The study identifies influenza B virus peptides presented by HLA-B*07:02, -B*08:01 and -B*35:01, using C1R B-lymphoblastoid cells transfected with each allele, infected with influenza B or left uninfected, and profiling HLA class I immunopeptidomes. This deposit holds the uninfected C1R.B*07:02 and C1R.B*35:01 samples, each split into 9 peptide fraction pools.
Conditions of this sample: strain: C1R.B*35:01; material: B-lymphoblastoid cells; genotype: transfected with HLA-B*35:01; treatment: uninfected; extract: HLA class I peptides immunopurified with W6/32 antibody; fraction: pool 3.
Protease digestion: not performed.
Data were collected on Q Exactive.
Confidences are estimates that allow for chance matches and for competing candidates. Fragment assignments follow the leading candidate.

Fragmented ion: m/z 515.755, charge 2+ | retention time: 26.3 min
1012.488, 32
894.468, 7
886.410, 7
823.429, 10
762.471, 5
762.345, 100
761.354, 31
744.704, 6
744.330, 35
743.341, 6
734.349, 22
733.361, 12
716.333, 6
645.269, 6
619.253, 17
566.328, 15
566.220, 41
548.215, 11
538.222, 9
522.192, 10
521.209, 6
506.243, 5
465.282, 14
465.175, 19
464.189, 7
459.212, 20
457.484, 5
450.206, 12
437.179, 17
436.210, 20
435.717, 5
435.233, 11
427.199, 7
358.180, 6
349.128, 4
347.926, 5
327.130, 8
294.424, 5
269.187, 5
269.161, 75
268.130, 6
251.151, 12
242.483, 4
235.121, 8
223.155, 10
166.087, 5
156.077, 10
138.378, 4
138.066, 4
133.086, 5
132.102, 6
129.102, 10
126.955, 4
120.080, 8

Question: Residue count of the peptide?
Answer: Residues: 9.

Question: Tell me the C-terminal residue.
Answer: L/I, leucine or isoleucine.

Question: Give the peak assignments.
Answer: y1 +L (132.10) | y2 +H (269.16) | y4 +PV (465.28) | y5 +T (566.33) | b4 (465.18) | b5 +T (566.22) | b7 +PV (762.35) | b8²⁺ +H (450.21) | y2-H2O (251.15) | b5-H2O (548.22) | b6-H2O (645.27) | b7-H2O (744.33) | a4 (437.18) | a7 (734.35) | internal-HTPV (435.23)

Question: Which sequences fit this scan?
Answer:
#1 (pyro)-QTDHTPVHL 95%

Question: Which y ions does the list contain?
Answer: y1, y2, y4 and y5.

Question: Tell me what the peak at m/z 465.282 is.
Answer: mz=465.282; ion=y4; description=the last 4 residues (PVHL), charge 1+

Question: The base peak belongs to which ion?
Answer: The m/z 762.345 peak is b7, meaning the first 7 residues (QTDHTPV), charge 1+.